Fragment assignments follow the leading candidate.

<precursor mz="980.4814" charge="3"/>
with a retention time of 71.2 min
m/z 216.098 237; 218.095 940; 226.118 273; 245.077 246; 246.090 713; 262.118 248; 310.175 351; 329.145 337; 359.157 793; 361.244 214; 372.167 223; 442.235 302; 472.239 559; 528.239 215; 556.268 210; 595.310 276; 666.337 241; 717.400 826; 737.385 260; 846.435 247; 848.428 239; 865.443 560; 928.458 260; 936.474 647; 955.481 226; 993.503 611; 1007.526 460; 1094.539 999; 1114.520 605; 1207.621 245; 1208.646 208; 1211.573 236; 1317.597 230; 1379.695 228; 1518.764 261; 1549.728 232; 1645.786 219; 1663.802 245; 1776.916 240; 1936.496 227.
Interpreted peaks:
y2 +YK	310.175
y5 +ADV	595.310
y6 +A	666.337
y7 +A	737.385
y8 +Q	865.443
y9 +A	936.474
y10 +A	1007.526
y11 +S	1094.539
y12 +I	1207.621
y14 +TA	1379.695
b4	359.157
b5 +L	472.239
b9	955.481
y8-NH3	848.428
b12-NH3	1211.573
internal FN	262.118
internal AAAD	329.145
Rank 1: SAEALQQLNDASFNATAISAAQAAADVYK - good, 90%
Formula: C126H199N35O46
Monoisotopic mass: 2938.4308 Da
Error: -2.9 ppm
Backbone bonds with an ion: 13 of 28
Neutral mass: 2938.422 Da

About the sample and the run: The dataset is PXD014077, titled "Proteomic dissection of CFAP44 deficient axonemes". The analysed material came from Leishmania mexicana MHOM/GT/2001/U1103. Sample details: strain: MHOM/GT/2001/U1103 Cas9 T7; material: flagellar skeletons (axonemes) of promastigotes; genotype: parental (Cas9 T7); extract: detergent- and salt-insoluble flagellar skeleton fraction. The digest was prepared with trypsin. Spectra were acquired by HCD fragmentation; the instrument was Q Exactive.